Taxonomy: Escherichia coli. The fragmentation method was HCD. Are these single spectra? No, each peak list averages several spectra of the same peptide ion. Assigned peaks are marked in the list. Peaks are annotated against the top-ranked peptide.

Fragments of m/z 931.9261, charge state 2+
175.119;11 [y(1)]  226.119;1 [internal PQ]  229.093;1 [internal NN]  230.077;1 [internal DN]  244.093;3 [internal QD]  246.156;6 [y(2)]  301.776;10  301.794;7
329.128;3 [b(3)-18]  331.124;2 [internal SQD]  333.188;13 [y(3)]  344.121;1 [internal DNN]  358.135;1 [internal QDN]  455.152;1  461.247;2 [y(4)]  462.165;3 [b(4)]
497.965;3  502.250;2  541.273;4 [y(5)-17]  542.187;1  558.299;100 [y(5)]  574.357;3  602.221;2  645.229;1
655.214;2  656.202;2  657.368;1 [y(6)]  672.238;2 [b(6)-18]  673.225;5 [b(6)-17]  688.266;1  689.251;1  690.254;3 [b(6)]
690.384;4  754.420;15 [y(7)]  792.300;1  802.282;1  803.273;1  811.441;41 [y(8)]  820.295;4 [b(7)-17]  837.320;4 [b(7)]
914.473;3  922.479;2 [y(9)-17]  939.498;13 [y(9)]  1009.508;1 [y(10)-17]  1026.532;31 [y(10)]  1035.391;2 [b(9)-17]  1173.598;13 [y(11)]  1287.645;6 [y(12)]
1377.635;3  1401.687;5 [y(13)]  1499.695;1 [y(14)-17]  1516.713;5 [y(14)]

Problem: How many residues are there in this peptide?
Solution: The peptide has 17 residues.

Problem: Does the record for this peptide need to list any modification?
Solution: Modifications to report: none.

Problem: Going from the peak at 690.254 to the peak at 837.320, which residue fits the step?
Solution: Observed 147.066, residue mass 147.068, matched to phenylalanine (F).

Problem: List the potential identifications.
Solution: MSQDNNFSQGPVPQSAR [firm]

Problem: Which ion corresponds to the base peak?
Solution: What appears at m/z 558.299 is y(5), namely the last 5 residues (PQSAR), charge 1+.

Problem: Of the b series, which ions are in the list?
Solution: b4, b6 and b7.

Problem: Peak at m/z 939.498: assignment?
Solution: At m/z 939.498: y(9), corresponding to the last 9 residues (QGPVPQSAR), charge 1+.

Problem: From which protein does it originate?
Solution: Cytosine permease (codB, P0AA82), residues 1 to 17.